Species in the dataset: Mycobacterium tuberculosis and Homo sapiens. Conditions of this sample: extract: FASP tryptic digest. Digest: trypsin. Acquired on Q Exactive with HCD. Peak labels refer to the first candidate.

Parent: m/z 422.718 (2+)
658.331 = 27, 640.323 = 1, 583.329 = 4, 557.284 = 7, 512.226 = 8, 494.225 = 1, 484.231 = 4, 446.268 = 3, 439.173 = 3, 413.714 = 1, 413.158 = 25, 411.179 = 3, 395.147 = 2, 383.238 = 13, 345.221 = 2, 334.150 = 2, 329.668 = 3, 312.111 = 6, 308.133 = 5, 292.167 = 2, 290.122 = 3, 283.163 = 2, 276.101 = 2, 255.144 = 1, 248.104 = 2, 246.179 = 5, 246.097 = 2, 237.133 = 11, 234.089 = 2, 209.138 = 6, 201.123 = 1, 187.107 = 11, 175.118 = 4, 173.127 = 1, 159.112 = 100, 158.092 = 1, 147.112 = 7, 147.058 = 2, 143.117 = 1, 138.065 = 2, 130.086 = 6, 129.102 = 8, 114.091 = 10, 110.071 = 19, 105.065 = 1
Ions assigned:
y1 +K: 147.112
y2 +V: 246.179
y3 +H: 383.238
y4 +C[+71.0371]: 557.284
y5 +T: 658.331
y5^2: 329.668
b2 +SV: 187.107
y1-H2O: 129.102
y1-NH3: 130.086
y5-H2O: 640.323
a2: 159.112
prec-H2O^2: 413.714
int(VT-CO): 173.127
int(VT): 201.123
int(HV-CO): 209.138
int(HV): 237.133
int(TC[+71.0371]-CO): 248.104
int(TC[+71.0371]): 276.101
int(C[+71.0371]H): 312.111
int(TC[+71.0371]H-H2O): 395.147
int(C[+71.0371]HV): 411.179
int(TC[+71.0371]H): 413.158
int(VTC[+71.0371]H): 512.226
immonium H: 110.071
Sequence: SVTC[+71.0371]HVK
P(correct): 90%
Modified residues: propionamide on C4; Elemental formula: C35H61N11O11S; Theoretical neutral mass: 843.4273 Da; Intensity explained: 83%; Stretches of unproven order: S1-V2